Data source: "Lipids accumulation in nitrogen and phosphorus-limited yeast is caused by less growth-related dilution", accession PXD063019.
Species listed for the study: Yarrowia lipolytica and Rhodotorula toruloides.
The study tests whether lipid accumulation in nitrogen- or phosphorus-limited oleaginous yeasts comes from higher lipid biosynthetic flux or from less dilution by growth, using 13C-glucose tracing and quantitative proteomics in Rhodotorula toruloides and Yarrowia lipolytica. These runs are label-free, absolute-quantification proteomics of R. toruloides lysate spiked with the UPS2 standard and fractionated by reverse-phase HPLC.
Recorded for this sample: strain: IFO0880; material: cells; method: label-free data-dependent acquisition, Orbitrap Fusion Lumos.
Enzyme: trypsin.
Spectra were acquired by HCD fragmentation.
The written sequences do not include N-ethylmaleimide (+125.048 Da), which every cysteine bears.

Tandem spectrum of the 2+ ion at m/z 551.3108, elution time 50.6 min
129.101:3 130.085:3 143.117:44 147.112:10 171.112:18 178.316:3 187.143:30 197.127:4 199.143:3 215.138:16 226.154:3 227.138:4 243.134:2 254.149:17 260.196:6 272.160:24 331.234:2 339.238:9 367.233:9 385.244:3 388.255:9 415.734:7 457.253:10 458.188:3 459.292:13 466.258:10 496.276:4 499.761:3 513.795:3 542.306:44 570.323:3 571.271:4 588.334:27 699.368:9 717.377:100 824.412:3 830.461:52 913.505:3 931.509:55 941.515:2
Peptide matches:
- GLTLEEAGAIK (0.99)
Modifications: none | Calculated monoisotopic mass: 1100.6077 Da | Cleavages seen: 9 of 10 | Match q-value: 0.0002 | Observed mass: 1100.607 Da | Order not shown by the fragments: G1-L2
Ions assigned:
717.377 y(7)
931.509 y(9)
830.461 y(8)
143.117 a(2)
542.306 p-H2O++
187.143 int(LT-CO)
588.334 y(6)
272.160 b(3)
171.112 b(2)
254.149 b(3)-H2O
215.138 int(LT)
459.292 y(5)
466.258 y(9)++
147.112 y(1)
457.253 y(9)-H2O++
388.255 y(4)
367.233 b(4)-H2O
699.368 y(7)-H2O
415.734 y(8)++
260.196 y(2)
197.127 int(LT-H2O)
496.276 b(5)-H2O
913.505 y(9)-H2O
513.795 y(10)-H2O++
130.085 y(1)-NH3
570.323 y(6)-H2O
385.244 b(4)
824.412 b(9)-H2O
129.101 y(1)-H2O
331.234 y(3)
243.134 int(LE)